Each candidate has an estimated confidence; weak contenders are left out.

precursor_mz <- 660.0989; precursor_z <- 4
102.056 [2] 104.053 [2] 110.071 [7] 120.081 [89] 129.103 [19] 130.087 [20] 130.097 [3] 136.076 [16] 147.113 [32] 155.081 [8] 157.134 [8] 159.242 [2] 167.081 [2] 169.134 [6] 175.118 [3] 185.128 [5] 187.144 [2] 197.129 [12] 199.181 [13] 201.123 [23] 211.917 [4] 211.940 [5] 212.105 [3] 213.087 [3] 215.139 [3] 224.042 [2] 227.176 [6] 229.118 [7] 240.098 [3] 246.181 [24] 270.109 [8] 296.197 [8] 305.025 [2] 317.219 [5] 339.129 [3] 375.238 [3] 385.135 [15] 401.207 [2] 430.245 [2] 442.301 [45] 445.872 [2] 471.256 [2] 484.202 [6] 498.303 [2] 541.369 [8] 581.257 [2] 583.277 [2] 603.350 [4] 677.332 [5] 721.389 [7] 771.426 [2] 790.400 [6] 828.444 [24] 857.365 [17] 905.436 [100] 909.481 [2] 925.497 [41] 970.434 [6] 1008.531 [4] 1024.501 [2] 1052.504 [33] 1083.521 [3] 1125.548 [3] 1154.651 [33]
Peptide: LGEEQNADILIATDPDADRLGIAVK - 90%
PTMs: none; Chemical formula: C113H189N31O41; Calculated monoisotopic mass: 2636.3657 Da; Error: +0.3 ppm; Matched intensity: 22%; Protein: Phosphoglucomutase (pgcA, P18159); Species: Bacillus subtilis; Measured neutral mass: 2636.366 Da
Fragment assignments:
imm. E 102.056
y1-H2O 129.103
y1-NH3 130.087
y1 147.113
y2 246.181
y3 317.219
y14^2 721.389
b8 857.365
b9 970.434
b10 1083.521
y11 1154.651

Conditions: Species of origin: Bacillus subtilis subsp. subtilis str. 168. Recorded for this sample: strain: 168. Enzyme used for proteolysis: trypsin. The experiment used Q Exactive as its mass spectrometer.